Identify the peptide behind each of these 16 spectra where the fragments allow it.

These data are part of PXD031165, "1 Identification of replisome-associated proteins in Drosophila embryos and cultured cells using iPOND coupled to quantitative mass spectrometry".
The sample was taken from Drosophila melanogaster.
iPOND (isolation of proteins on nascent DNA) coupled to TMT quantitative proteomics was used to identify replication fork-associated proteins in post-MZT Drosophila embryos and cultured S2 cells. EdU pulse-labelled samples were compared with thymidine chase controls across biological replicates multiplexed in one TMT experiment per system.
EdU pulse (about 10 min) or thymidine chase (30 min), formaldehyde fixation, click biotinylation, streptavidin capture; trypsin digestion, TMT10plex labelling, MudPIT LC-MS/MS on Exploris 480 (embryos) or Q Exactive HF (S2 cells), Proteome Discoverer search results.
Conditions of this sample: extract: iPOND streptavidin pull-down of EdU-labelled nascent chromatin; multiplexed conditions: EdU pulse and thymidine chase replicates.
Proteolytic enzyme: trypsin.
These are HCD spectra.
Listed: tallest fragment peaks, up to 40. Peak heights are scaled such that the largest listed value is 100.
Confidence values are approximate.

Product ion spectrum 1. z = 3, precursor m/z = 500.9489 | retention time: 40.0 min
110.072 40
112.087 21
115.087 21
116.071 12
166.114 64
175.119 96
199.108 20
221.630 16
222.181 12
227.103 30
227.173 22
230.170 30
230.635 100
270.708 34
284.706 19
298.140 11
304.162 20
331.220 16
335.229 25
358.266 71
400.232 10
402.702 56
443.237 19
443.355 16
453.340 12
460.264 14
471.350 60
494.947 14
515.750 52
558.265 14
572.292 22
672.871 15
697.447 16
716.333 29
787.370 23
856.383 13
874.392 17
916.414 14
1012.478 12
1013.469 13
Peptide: [+229.1629]-KLPEAGTDERR
Match confidence: 95%
Other possibilities: none found
Peak assignments:
m/z 230.635: y3(2+)
m/z 175.119: y1
m/z 358.266: b1
m/z 166.114: y2(2+)
m/z 471.350: b2
m/z 402.702: y7(2+)
m/z 515.750: y9(2+)
m/z 230.170: cleaved tag
m/z 227.103: internal PE
m/z 716.333: y6-NH3
m/z 787.370: y7-NH3
m/z 227.173: b2-H2O(2+)
m/z 572.292: y10(2+)
m/z 112.087: imm. R-NH3
m/z 199.108: internal PE-CO
m/z 443.237: y3-NH3
m/z 284.706: b3(2+)
m/z 697.447: b4
m/z 331.220: y2
m/z 221.630: y3-H2O(2+)
m/z 443.355: a2
m/z 494.947: parent-H2O(3+)
m/z 460.264: y3
m/z 558.265: y4-NH3
m/z 916.414: y8-NH3
m/z 1013.469: y9-NH3
m/z 1012.478: y9-H2O
m/z 453.340: b2-H2O
m/z 298.140: internal PEA

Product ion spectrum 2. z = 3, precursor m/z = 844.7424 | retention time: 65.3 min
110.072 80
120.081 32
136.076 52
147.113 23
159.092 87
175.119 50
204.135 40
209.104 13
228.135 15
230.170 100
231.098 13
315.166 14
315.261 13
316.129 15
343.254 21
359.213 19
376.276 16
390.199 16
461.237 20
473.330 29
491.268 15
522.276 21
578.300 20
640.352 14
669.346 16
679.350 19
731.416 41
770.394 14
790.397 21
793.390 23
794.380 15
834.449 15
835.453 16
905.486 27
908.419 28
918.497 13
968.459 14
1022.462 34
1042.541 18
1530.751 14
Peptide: [+229.1629]-EYFTM[+15.9949]DEQQAHAVNVAFER at M+2
Match confidence: 75%
Other possibilities: none found
Peak assignments:
m/z 230.170: cleaved tag
m/z 110.072: imm. H
m/z 136.076: imm. Y
m/z 175.119: y1
m/z 120.081: imm. F
m/z 905.486: y8
m/z 522.276: b2
m/z 359.213: b1
m/z 1042.541: y9
m/z 835.453: y7 13C
m/z 669.346: b3
m/z 834.449: y7
m/z 770.394: b4
m/z 968.459: b6-CH4SO

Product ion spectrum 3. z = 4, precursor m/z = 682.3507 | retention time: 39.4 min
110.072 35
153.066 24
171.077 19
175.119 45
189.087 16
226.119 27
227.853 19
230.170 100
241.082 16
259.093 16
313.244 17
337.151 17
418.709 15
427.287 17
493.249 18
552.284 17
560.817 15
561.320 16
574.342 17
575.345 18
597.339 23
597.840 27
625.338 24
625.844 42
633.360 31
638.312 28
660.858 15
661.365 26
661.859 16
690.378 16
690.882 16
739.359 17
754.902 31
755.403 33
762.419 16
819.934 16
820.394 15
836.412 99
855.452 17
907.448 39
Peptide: K[+229.1629]SESTEEAQENK[+229.1629]APTSTSTSR
Match confidence: 65%
Other possibilities: [+229.1629]-KSESTEEAQENK[+229.1629]APTSTSTSR (confidence 25%)
The peaks do not settle the modification site.
Peak assignments for the leading candidate:
m/z 230.170: cleaved tag
m/z 836.412: y8
m/z 175.119: y1
m/z 907.448: y9
m/z 638.312: y6
m/z 574.342: b3
m/z 739.359: y7
m/z 427.287: b2-H2O
m/z 762.419: b5
m/z 418.709: y8(2+)

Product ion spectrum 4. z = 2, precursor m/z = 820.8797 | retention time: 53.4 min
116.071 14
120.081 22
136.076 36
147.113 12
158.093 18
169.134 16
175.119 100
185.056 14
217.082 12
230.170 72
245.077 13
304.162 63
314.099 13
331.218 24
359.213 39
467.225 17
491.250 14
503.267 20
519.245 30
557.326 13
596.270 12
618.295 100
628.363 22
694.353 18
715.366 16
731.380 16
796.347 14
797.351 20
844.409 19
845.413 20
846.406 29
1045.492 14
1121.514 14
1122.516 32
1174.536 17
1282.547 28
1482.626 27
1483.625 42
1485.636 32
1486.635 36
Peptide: [+229.1629]-EC[+57.0215]PVEAEEYER at M+1
Match confidence: 99%
Other possibilities: none found
Peak assignments:
m/z 175.119: y1
m/z 230.170: cleaved tag
m/z 304.162: y2
m/z 359.213: b1
m/z 136.076: imm. Y
m/z 1122.516: y9 13C
m/z 519.245: b2
m/z 331.218: a1
m/z 845.413: b5 13C
m/z 797.351: y6 13C
m/z 844.409: b5
m/z 158.093: y1-NH3
m/z 467.225: y3
m/z 715.366: b4
m/z 491.250: a2
m/z 796.347: y6
m/z 1121.514: y9
m/z 596.270: y4

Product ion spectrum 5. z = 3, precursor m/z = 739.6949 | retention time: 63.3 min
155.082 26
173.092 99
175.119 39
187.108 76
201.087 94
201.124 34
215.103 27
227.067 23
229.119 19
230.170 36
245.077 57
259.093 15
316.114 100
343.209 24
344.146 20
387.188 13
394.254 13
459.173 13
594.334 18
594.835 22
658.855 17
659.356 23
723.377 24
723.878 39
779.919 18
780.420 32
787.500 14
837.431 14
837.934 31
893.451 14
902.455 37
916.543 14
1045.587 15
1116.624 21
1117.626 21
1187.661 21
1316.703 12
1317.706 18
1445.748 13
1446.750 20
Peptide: AEDVEDIEEAAEESK[+229.1629]PAR
Match confidence: 99%
Other possibilities: none found
Peak assignments:
m/z 316.114: b3
m/z 173.092: a2
m/z 201.087: b2
m/z 187.108: internal DV-CO
m/z 245.077: internal ED
m/z 723.878: y11(2+) 13C
m/z 175.119: y1
m/z 230.170: cleaved tag
m/z 201.124: internal VE-CO
m/z 780.420: y12(2+) 13C
m/z 215.103: internal DV
m/z 343.209: y3
m/z 723.377: y11(2+)
m/z 227.067: internal ED-H2O
m/z 659.356: y10(2+) 13C
m/z 594.835: y9(2+) 13C
m/z 1117.626: y8 13C
m/z 1116.624: y8
m/z 1187.661: y9
m/z 1446.750: y11 13C
m/z 344.146: internal EDV
m/z 229.119: internal VE
m/z 594.334: y9(2+)
m/z 779.919: y12(2+)
m/z 1317.706: y10 13C
m/z 658.855: y10(2+)
m/z 1045.587: y7
m/z 259.093: internal EE
m/z 787.500: y5
m/z 837.431: y13(2+)
m/z 916.543: y6
m/z 1445.748: y11
m/z 459.173: internal DVED
m/z 394.254: y5(2+)
m/z 1316.703: y10

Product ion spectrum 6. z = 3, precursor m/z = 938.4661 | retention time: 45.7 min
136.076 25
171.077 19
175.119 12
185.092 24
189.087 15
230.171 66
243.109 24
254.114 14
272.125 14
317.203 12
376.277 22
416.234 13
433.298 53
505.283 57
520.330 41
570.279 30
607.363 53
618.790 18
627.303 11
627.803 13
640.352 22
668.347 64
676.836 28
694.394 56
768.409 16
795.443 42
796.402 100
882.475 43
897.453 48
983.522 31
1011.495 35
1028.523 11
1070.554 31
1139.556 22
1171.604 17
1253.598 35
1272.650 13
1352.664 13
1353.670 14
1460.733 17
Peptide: [+229.1629]-SSTYQTNQNVSTTTSTSTSSSGK[+229.1629] at M+1
Match confidence: 99%
Other possibilities: none found
Peak assignments:
m/z 796.402: b5
m/z 230.171: cleaved tag
m/z 668.347: b4
m/z 505.283: b3
m/z 694.394: y5
m/z 433.298: y2
m/z 607.363: y4
m/z 897.453: b6
m/z 882.475: y7
m/z 795.443: y6
m/z 520.330: y3
m/z 1253.598: b9
m/z 1011.495: b7
m/z 1070.554: y9
m/z 983.522: y8
m/z 136.076: imm. Y
m/z 243.109: internal NQ
m/z 376.277: y1
m/z 640.352: a4
m/z 1139.556: b8
m/z 171.077: internal ST-H2O
m/z 1171.604: y10
m/z 1460.733: y13
m/z 768.409: a5
m/z 189.087: internal ST
m/z 1353.670: b10 13C
m/z 1352.664: b10
m/z 1272.650: y11
m/z 317.203: b1

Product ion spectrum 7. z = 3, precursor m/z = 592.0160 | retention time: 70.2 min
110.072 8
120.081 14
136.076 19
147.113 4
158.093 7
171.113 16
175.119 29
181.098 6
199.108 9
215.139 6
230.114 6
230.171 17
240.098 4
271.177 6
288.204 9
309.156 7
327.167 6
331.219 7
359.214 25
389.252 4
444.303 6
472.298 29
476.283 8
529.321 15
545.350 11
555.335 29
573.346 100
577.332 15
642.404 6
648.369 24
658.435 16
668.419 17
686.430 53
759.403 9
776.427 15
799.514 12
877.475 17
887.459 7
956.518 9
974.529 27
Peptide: [+229.1629]-ELTIIPTQATSTIR at M+1
Match confidence: 99%
Other possibilities: none found
Peak assignments:
m/z 573.346: b3
m/z 686.430: b4
m/z 175.119: y1
m/z 555.335: b3-H2O
m/z 472.298: b2
m/z 974.529: y9
m/z 359.214: b1
m/z 648.369: y6
m/z 668.419: b4-H2O
m/z 230.171: cleaved tag
m/z 877.475: y8
m/z 658.435: a4
m/z 171.113: internal PT-CO
m/z 776.427: y7
m/z 577.332: y5
m/z 799.514: b5
m/z 545.350: a3
m/z 956.518: y9-H2O
m/z 759.403: y7-NH3
m/z 199.108: internal PT
m/z 288.204: y2
m/z 476.283: y4
m/z 331.219: a1
m/z 309.156: internal PTQ-H2O
m/z 158.093: y1-NH3
m/z 181.098: internal PT-H2O
m/z 444.303: a2
m/z 230.114: internal TQ
m/z 271.177: y2-NH3
m/z 327.167: internal PTQ
m/z 215.139: internal LT
m/z 389.252: y3

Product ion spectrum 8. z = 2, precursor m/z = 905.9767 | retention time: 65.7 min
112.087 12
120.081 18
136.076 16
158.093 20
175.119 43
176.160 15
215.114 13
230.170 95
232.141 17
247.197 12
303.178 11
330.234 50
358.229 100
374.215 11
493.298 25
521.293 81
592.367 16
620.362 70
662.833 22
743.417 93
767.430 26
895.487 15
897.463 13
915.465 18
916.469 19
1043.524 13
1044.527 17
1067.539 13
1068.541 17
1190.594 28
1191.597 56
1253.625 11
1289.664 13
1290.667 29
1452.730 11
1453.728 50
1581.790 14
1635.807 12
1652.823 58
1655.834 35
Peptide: [+229.1629]-QYVFQGDANALAAGR at M+1
Match confidence: 99%
Other possibilities: none found
Peak assignments:
m/z 358.229: b1
m/z 230.170: cleaved tag
m/z 743.417: y8
m/z 521.293: b2
m/z 620.362: b3
m/z 1191.597: y12 13C
m/z 330.234: a1
m/z 1453.728: y14 13C
m/z 175.119: y1
m/z 1290.667: y13 13C
m/z 1190.594: y12
m/z 767.430: b4
m/z 493.298: a2
m/z 158.093: y1-NH3
m/z 916.469: y10 13C
m/z 120.081: imm. F
m/z 915.465: y10
m/z 1068.541: b7 13C
m/z 1044.527: y11 13C
m/z 232.141: y2
m/z 136.076: imm. Y
m/z 592.367: a3
m/z 895.487: b5
m/z 215.114: y2-NH3
m/z 897.463: y10-H2O
m/z 1043.524: y11
m/z 1289.664: y13
m/z 1067.539: b7
m/z 112.087: imm. R-NH3
m/z 1452.730: y14
m/z 374.215: y4
m/z 303.178: y3

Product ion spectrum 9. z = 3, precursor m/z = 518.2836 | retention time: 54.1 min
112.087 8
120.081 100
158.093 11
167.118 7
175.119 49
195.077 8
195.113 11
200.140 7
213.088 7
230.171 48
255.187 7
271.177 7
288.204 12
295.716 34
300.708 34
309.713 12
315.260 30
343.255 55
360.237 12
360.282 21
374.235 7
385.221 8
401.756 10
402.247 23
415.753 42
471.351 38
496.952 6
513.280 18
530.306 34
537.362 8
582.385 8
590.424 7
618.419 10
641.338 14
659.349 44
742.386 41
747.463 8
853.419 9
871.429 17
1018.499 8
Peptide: IK[+229.1629]FEM[+15.9949]EQNLR
Match confidence: 99%
Other possibilities: none found
Peak assignments:
m/z 120.081: imm. F
m/z 175.119: y1
m/z 230.171: cleaved tag
m/z 659.349: y5
m/z 742.386: y6-CH4SO
m/z 471.351: b2
m/z 530.306: y4
m/z 300.708: b3-H2O(2+)
m/z 402.247: y3
m/z 513.280: y4-NH3
m/z 871.429: y7-CH4SO
m/z 641.338: y5-H2O
m/z 288.204: y2
m/z 309.713: b3(2+)
m/z 158.093: y1-NH3
m/z 618.419: b3
m/z 747.463: b4
m/z 1018.499: y8-CH4SO
m/z 112.087: imm. R-NH3
m/z 385.221: y3-NH3
m/z 271.177: y2-NH3
m/z 590.424: a3
m/z 374.235: b4(2+)
m/z 496.952: parent-CH4SO(3+)

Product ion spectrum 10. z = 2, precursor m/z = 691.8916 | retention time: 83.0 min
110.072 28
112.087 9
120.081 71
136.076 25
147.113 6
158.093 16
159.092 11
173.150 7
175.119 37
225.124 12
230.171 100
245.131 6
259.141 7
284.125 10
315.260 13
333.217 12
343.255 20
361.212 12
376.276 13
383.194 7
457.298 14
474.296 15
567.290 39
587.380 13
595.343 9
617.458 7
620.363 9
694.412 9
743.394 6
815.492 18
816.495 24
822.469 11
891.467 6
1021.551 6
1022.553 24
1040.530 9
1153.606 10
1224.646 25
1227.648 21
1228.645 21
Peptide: [+229.1629]-LMLIDFGSTR at M+1
Match confidence: 99%
Other possibilities: none found
Peak assignments:
m/z 230.171: cleaved tag
m/z 120.081: imm. F
m/z 567.290: y5
m/z 175.119: y1
m/z 816.495: b5 13C
m/z 343.255: b1
m/z 815.492: b5
m/z 158.093: y1-NH3
m/z 474.296: b2
m/z 315.260: a1
m/z 587.380: b3
m/z 112.087: imm. R-NH3
m/z 259.141: y2-NH3
m/z 891.467: y8-NH3

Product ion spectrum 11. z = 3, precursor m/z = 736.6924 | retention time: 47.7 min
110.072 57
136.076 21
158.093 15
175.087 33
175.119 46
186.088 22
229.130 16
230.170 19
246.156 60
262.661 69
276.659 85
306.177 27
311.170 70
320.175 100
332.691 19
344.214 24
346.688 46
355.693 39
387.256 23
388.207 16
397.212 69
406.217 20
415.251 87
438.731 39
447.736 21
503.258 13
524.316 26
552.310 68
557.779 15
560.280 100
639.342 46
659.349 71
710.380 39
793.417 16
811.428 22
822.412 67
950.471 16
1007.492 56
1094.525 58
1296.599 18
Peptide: [+229.1629]-NAHSATTW[+15.9949]SGQYVGGAEAR
Match confidence: 90%
Other possibilities: none found
Peak assignments:
m/z 320.175: b4(2+)
m/z 560.280: y6
m/z 415.251: b2
m/z 276.659: b3(2+)
m/z 659.349: y7
m/z 311.170: b4-H2O(2+)
m/z 397.212: b6-H2O(2+)
m/z 552.310: b3
m/z 822.412: y8
m/z 246.156: y2
m/z 1094.525: y11
m/z 110.072: imm. H
m/z 1007.492: y10
m/z 175.119: y1
m/z 639.342: b4
m/z 346.688: b5-H2O(2+)
m/z 710.380: b5
m/z 355.693: b5(2+)
m/z 524.316: a3
m/z 344.214: b1
m/z 387.256: a2
m/z 811.428: b6
m/z 186.088: internal GQ
m/z 136.076: imm. Y
m/z 447.736: b7-H2O(2+)
m/z 406.217: b6(2+)
m/z 230.170: cleaved tag
m/z 1296.599: y12
m/z 229.130: y2-NH3
m/z 950.471: y9
m/z 793.417: b6-H2O
m/z 158.093: y1-NH3
m/z 557.779: b8(2+)
m/z 503.258: y5

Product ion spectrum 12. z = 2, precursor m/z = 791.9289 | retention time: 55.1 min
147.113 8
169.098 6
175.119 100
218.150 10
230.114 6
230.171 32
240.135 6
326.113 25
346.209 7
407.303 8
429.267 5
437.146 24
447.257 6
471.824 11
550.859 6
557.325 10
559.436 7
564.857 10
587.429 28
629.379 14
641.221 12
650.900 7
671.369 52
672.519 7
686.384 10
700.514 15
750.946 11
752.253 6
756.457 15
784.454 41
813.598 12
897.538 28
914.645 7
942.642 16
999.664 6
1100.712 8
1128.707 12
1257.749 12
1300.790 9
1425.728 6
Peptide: [+229.1629]-K[+229.1629]LLEGEEC[+47.9847]R
Match confidence: 90%
Other possibilities: none found
Peak assignments:
m/z 175.119: y1
m/z 230.171: cleaved tag
m/z 587.429: b1
m/z 326.113: y2
m/z 437.146: y3-H2O
m/z 942.642: b4
m/z 700.514: b2
m/z 629.379: b7(2+)
m/z 813.598: b3
m/z 641.221: y5
m/z 1128.707: b6
m/z 1257.749: b7
m/z 471.824: b4(2+)
m/z 564.857: b6(2+)
m/z 1100.712: a6
m/z 672.519: a2
m/z 559.436: a1
m/z 914.645: a4
m/z 999.664: b5
m/z 752.253: y6-H2O

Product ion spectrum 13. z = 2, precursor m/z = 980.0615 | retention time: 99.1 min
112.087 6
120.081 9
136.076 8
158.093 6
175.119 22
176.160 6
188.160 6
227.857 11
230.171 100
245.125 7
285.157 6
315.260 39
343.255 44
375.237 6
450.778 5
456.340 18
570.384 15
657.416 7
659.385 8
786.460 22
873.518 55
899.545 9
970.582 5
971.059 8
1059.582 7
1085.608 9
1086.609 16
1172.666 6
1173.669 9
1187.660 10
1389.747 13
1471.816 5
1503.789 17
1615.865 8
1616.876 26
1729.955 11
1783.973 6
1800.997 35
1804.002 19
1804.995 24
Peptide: [+229.1629]-ILNSELADTLGNLLSR at M+1
Match confidence: 99%
Other possibilities: none found
Peak assignments:
m/z 230.171: cleaved tag
m/z 873.518: y8
m/z 343.255: b1
m/z 315.260: a1
m/z 1616.876: y15 13C
m/z 175.119: y1
m/z 786.460: b5
m/z 456.340: b2
m/z 1086.609: b8 13C
m/z 570.384: b3
m/z 899.545: b6
m/z 1085.608: b8
m/z 1173.669: y11 13C
m/z 659.385: y6
m/z 1615.865: y15
m/z 1059.582: y10
m/z 245.125: y2-NH3
m/z 657.416: b4
m/z 158.093: y1-NH3
m/z 375.237: y3
m/z 285.157: internal LGN
m/z 112.087: imm. R-NH3
m/z 1172.666: y11
m/z 970.582: b7

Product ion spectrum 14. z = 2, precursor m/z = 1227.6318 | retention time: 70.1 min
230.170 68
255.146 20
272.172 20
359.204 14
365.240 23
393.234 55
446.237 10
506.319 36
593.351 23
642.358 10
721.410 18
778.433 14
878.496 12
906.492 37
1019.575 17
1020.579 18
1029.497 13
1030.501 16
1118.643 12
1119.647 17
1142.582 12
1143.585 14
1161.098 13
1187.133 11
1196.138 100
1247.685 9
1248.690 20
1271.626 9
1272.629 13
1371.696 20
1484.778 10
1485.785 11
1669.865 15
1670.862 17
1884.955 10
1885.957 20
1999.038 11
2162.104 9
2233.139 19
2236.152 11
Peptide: [+229.1629]-YLSQGQIVEISGGGELM[+15.9949]SSPR at M+1
Match confidence: 99%
Other possibilities: none found
Peak assignments:
m/z 230.170: cleaved tag
m/z 393.234: b1
m/z 906.492: b6
m/z 506.319: b2
m/z 365.240: a1
m/z 593.351: b3
m/z 1248.690: b9 13C
m/z 255.146: y2-NH3
m/z 272.172: y2
m/z 721.410: b4
m/z 1020.579: b7 13C
m/z 1019.575: b7
m/z 1119.647: b8 13C
m/z 1030.501: y11-CH4SO 13C
m/z 778.433: b5
m/z 359.204: y3
m/z 1143.585: y12-CH4SO 13C
m/z 1029.497: y11-CH4SO
m/z 1272.629: y13-CH4SO 13C
m/z 1118.643: b8
m/z 878.496: a6
m/z 1142.582: y12-CH4SO
m/z 446.237: y4
m/z 642.358: y6-CH4SO
m/z 1247.685: b9
m/z 1271.626: y13-CH4SO

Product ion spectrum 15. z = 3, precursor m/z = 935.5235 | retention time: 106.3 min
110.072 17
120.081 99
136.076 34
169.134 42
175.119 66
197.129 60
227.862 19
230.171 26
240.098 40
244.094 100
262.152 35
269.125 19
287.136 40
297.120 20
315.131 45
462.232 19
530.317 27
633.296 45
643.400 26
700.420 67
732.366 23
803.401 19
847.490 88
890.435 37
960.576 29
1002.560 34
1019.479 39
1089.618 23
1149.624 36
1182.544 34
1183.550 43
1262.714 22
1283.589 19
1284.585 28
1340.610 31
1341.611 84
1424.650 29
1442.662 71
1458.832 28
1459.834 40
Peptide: [+229.1629]-SNVLGFIEQQPVLFGTSILENIR at M+1
Match confidence: 99%
Other possibilities: none found
Peak assignments:
m/z 120.081: imm. F
m/z 847.490: b6
m/z 700.420: b5
m/z 175.119: y1
m/z 1459.834: y13 13C
m/z 1149.624: y10
m/z 1002.560: y9
m/z 960.576: b7
m/z 1458.832: y13
m/z 530.317: b3
m/z 643.400: b4
m/z 230.171: cleaved tag
m/z 1089.618: b8
m/z 1262.714: y11

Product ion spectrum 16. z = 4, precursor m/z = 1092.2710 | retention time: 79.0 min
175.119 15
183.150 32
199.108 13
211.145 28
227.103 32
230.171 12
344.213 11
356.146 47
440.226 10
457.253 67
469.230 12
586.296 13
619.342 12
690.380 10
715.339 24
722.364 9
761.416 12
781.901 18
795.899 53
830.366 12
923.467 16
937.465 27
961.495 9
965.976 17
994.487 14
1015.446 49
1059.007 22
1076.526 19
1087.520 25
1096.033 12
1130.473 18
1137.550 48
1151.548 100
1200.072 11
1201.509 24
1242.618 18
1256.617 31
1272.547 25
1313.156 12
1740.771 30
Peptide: [+229.1629]-NFQAAAEDRPGGFPWGGEGQPLLPEEIAADGQDEEPANR at M+1
Match confidence: 99%
Other possibilities: none found
Peak assignments:
m/z 1151.548: b20(2+)
m/z 457.253: y4
m/z 795.899: b13(2+)
m/z 1015.446: y9
m/z 356.146: internal PEE
m/z 227.103: internal PE
m/z 183.150: internal PL-CO
m/z 1256.617: b22(2+)
m/z 1740.771: y16
m/z 211.145: internal PL
m/z 937.465: b15(2+)
m/z 1087.520: b19(2+)
m/z 1272.547: y12
m/z 1201.509: y11
m/z 715.339: y6
m/z 1059.007: b18(2+)
m/z 1076.526: b8
m/z 1130.473: y10
m/z 965.976: b16(2+)
m/z 175.119: y1
m/z 994.487: b17(2+)
m/z 586.296: y5
m/z 199.108: internal PE-CO
m/z 1313.156: b23(2+)
m/z 469.230: internal LPEE
m/z 761.416: b5
m/z 619.342: b3
m/z 830.366: y7
m/z 230.171: cleaved tag
m/z 344.213: b1
m/z 1200.072: b21(2+)
m/z 440.226: y4-NH3
m/z 690.380: b4
m/z 722.364: b12(2+)
m/z 961.495: b7